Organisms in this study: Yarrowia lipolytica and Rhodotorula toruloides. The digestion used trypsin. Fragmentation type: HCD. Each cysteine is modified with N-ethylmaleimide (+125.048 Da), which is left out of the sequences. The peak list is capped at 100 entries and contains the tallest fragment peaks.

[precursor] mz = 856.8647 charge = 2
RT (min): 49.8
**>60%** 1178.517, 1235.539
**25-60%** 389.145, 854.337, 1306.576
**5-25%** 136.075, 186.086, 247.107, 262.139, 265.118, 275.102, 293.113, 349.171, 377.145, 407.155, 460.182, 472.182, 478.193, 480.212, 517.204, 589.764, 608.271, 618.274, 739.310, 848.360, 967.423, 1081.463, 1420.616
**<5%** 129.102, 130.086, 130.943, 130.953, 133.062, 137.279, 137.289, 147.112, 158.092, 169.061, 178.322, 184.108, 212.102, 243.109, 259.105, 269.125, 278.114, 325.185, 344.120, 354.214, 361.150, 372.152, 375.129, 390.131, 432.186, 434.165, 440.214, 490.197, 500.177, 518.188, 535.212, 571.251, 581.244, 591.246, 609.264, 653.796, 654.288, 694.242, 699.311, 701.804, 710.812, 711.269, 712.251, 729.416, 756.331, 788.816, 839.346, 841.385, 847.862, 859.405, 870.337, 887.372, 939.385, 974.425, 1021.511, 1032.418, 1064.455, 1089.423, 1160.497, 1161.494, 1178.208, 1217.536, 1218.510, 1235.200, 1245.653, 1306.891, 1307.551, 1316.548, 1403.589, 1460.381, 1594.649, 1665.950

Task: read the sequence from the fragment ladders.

At charge 2+, a precursor m/z of 856.8647 gives a neutral mass of 1711.715 Da.

y ions read from the C-terminal end; the starting point is water plus a proton (19.018):
y1 147.112: +128.094 = K
y2 262.139: +115.027 = D
y3 349.171: +87.032 = S
y4 480.212: +131.041 = M
y5 608.271: +128.059 = Q
y6 739.310: +131.039 = M
y7 854.337: +115.027 = D
y8 967.423: +113.086 = L/I
y9 1081.463: +114.040 = N
y10 1178.517: +97.054 = P
y11 1235.539: +57.022 = G
y12 1306.576: +71.037 = A
y13 1420.616: +114.040 = N
Last y ion to MH+: 292.11 = a mass that would fit E + Y

b series read N-terminus first; origin at a proton (1.007):
b2 293.113: +292.106 = a mass that would fit E + Y
b3 407.155: +114.042 = N
b4 478.193: +71.038 = A
b5 535.212: +57.019 = G
b ion 974.425: +439.213 = a gap that this step does not resolve

Together the steps give [292.106 Da]NAGPNLDMQMSDK, with each open stretch written as its mass. Read L as L or I.

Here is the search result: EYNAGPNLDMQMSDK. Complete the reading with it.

292.106: EY, 292.106 by calculation
The peptide's calculated mass is 1711.718 Da.

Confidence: 99%
Fragment annotation:
129.10,y1-18
130.09,y1-17
136.08,imm Y
147.11,y1
158.09,internal NA-28
184.11,internal PN-28
186.09,internal NA
212.10,internal PN
243.11,internal NAG
262.14,y2
265.12,a2
269.13,internal GPN
275.10,b2-18
278.11,internal YN
293.11,b2
325.19,internal PNL
349.17,y3
389.15,b3-18
390.13,b3-17
407.16,b3
440.21,internal PNLD
460.18,b4-18
478.19,b4
480.21,y4
517.20,b5-18
518.19,b5-17
535.21,b5
571.25,internal PNLDM
581.24,y10-17^2
589.76,y10^2
591.25,y5-17
608.27,y5
609.26,y11-18^2
618.27,y11^2
653.80,y12^2
699.31,internal PNLDMQ
701.80,y13-18^2
710.81,y13^2
739.31,y6
841.39,b8-18
847.86,parent-18^2
848.36,parent-17^2
854.34,y7
967.42,y8
974.43,b9
1081.46,y9
1160.50,y10-18
1161.49,y10-17
1178.52,y10
1217.54,y11-18
1218.51,y11-17
1235.54,y11
1306.58,y12
1403.59,y13-17
1420.62,y13